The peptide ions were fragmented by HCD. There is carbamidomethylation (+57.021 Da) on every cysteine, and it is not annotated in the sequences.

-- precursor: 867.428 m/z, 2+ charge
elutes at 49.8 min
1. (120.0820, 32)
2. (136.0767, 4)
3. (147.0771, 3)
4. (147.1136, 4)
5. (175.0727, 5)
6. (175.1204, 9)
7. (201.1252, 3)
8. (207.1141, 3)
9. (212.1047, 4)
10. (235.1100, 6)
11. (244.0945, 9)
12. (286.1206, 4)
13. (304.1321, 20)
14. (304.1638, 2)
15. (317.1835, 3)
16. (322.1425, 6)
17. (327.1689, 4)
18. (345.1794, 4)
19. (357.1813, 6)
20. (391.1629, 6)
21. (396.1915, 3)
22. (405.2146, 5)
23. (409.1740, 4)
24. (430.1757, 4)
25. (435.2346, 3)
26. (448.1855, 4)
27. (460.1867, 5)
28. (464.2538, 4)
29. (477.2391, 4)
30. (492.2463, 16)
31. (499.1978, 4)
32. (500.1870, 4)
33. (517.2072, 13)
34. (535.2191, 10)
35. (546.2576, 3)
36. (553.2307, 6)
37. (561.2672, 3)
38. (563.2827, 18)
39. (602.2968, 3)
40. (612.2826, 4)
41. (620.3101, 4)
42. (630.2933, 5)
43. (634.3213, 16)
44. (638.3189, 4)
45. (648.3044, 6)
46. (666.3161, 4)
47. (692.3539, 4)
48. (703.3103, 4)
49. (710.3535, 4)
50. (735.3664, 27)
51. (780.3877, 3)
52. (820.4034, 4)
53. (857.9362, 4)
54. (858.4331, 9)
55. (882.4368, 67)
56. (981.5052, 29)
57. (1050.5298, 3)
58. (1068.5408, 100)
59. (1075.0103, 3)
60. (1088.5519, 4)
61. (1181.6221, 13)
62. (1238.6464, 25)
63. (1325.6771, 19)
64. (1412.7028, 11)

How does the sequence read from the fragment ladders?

The precursor has m/z 867.428 and charge 2+, which gives a neutral mass of 1732.841 Da.

In the y series, reading runs from the C-terminus and begins at water plus a proton (19.018):
y1 175.1204: +156.1026 = R
y2 304.1638: +129.0434 = E
y3 405.2146: +101.0508 = T
y4 492.2463: +87.0317 = S
y5 563.2827: +71.0364 = A
y6 634.3213: +71.0386 = A
y7 735.3664: +101.0451 = T
y8 882.4368: +147.0704 = F
y9 981.5052: +99.0684 = V
y10 1068.5408: +87.0356 = S
y11 1181.6221: +113.0813 = L/I
y12 1238.6464: +57.0243 = G
y13 1325.6771: +87.0307 = S
y14 1412.7028: +87.0257 = S
From the last y ion to the whole peptide (MH+): 321.15 = a stretch that the mass alone does not identify

b ladder (N-terminus first), start = proton (1.007):
b2 175.0727: +174.0654 = a gap consistent with S + S
b3 322.1425: +147.0698 = F
b4 409.1740: +87.0315 = S
b6 553.2307: +144.0567 = perhaps G + S (order unknown)
b7 666.3161: +113.0854 = L/I

Result: [gap 174.0654]FSSGLSVFTAASTER, incomplete where a mass is shown. Each L may be isoleucine.

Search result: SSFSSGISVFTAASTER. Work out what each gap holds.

SS accounts for the 174.0654 gap (calc. 174.064).
The whole peptide comes to 1732.827 Da, against 1732.841 measured.

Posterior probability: 99%
Ions assigned:
175.1204,y(1)
304.1638,y(2)
405.2146,y(3)
492.2463,y(4)
563.2827,y(5)
634.3213,y(6)
735.3664,y(7)
882.4368,y(8)
981.5052,y(9)
1068.5408,y(10)
1181.6221,y(11)
1238.6464,y(12)
1325.6771,y(13)
1412.7028,y(14)
780.3877,y(15)^2
175.0727,b(2)
322.1425,b(3)
409.1740,b(4)
553.2307,b(6)
666.3161,b(7)
546.2576,y(5)-NH3
1050.5298,y(10)-H2O
304.1321,b(3)-H2O
391.1629,b(4)-H2O
535.2191,b(6)-H2O
648.3044,b(7)-H2O
147.0771,a(2)
638.3189,a(7)
858.4331,precursor-H2O^2
201.1252,int(IS)
207.1141,int(SF-CO)
235.1100,int(SF)
345.1794,int(SSGI)
120.0820,imm. F